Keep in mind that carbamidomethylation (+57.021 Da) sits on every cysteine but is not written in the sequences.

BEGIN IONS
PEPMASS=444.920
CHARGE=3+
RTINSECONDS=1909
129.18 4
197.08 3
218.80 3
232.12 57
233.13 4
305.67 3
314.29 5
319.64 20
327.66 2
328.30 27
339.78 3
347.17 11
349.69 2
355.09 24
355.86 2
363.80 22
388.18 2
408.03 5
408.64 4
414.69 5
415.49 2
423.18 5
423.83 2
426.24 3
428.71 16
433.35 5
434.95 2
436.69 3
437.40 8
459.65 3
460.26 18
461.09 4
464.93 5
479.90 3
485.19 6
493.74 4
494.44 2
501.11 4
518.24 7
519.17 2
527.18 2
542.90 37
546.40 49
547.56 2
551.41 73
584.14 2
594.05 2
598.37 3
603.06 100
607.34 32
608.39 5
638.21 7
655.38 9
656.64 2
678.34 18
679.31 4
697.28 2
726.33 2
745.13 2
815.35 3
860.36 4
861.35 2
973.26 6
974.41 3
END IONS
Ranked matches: {"KLYLHAFLDGR": 0.70, "KIYLHAFLDGR": 0.25}
Assigned peaks (top candidate): y2 232.12, b5-NH3 2+ or b5-H2O 2+ 319.64, b5 2+ 328.30, y6 2+ 339.78, y3 347.17, b6-H2O 2+ or b6-NH3 2+ 355.09, b6 2+ 363.80, b7-NH3 2+ or b7-H2O 2+ 428.71, b7 2+ 437.40, y4 460.26, y4 iso1 461.09, y8 2+ 464.93, b8 2+ 493.74, b4 518.24, b4 iso1 519.17, y9 2+ 546.40, b9 2+ 551.41, y10 2+ 603.06, y5 607.34, y5 iso1 608.39, b5 655.38, y6 678.34, y6 iso1 679.31, b6 726.33, y7 815.35

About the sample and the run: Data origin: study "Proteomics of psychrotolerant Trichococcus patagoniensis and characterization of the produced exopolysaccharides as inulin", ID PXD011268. The material is from Trichococcus patagoniensis. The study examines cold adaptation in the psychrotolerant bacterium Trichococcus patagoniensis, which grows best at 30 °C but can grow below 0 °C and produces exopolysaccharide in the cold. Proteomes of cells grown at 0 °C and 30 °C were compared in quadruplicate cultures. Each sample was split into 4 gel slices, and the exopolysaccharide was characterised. Sample conditions: strain: DSM 18806T; material: cells; treatment: growth at 30 °C; extract: French press lysate, in-gel tryptic digest; fraction: gel slice b. Proteins were digested with trypsin. Instrument used: LTQ Orbitrap. Fragmentation used: CID. Low-resolution MS/MS; allow 0.5 m/z on fragment masses.